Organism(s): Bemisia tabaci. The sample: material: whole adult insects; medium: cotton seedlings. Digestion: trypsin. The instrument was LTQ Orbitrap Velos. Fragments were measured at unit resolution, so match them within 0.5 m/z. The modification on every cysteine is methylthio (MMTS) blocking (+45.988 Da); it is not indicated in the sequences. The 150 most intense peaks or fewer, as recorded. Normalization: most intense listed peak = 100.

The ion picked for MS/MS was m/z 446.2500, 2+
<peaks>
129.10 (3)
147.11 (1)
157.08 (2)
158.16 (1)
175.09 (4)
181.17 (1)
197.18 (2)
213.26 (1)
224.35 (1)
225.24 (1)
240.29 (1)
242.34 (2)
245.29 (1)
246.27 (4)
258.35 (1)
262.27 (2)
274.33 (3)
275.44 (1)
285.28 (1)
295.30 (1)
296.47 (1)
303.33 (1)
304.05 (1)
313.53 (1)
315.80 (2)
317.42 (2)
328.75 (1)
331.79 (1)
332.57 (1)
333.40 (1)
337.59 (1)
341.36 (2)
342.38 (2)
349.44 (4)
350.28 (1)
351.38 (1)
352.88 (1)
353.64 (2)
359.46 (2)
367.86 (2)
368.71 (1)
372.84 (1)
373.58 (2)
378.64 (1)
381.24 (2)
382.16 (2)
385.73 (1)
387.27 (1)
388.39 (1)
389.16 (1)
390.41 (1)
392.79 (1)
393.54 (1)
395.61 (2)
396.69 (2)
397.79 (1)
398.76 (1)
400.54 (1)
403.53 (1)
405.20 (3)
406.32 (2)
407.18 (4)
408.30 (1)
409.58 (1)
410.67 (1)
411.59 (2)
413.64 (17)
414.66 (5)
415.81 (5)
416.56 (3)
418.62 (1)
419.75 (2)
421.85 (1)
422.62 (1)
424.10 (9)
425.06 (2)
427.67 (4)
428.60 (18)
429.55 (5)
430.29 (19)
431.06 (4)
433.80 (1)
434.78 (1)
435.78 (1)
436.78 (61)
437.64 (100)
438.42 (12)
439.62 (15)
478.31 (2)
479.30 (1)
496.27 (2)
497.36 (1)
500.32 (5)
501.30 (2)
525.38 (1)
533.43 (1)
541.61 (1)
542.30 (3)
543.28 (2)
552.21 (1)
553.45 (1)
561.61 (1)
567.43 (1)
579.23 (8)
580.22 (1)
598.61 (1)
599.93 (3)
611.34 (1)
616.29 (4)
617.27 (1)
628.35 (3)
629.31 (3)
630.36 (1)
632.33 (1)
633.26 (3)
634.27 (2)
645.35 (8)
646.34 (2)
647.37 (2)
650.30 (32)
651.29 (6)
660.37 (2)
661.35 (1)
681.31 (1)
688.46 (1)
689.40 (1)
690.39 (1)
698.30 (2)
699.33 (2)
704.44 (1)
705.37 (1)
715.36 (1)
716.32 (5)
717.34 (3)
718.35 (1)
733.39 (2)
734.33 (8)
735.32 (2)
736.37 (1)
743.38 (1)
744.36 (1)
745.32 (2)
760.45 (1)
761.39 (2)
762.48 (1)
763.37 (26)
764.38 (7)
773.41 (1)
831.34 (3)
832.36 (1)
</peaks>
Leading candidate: KLATESSR, 99%
PTMs: none
Calculated mass: 890.4821 Da
Mass error: +3.7 ppm
Intensity explained: 34%
From protein: Dystonin (BEMITA_LOCUS4293, A0A9P0A7J0)
Taxon: Bemisia tabaci
Precursor neutral mass: 890.485 Da
Peak identities:
m/z 437.64: precursor-H2O^2
m/z 650.30: y6
m/z 763.37: y7
m/z 579.23: y5
m/z 764.38: y7 13C
m/z 651.29: y6 13C
m/z 175.09: y1
m/z 633.26: y6-NH3
m/z 262.27: y2
m/z 382.16: y7^2
m/z 634.27: y6-NH3 13C
m/z 580.22: y5 13C